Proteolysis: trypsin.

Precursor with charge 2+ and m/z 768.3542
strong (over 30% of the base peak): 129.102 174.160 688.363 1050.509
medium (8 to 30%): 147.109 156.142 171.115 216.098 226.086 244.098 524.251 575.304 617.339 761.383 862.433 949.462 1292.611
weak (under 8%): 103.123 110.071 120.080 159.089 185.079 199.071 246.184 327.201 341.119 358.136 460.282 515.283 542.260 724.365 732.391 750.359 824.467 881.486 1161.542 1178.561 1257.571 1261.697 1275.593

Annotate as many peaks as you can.
y2 at 246.184; y4 at 460.282; y5 at 575.304; y6 at 761.383; y7 at 862.433; y8 at 949.462; y9 at 1050.509; y10 at 1178.561; y11 at 1292.611; b3 at 358.136; y1-H2O at 129.102; y10-NH3 at 1161.542; y11-NH3 at 1275.593; a2 at 216.098

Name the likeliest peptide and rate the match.
NENQTSTWDDVVK
ID confidence: 99%
Alternative assignments: -

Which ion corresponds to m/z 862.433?
The ion observed at m/z 862.433 is y7. It represents the last 7 residues (TWDDVVK), charge 1+.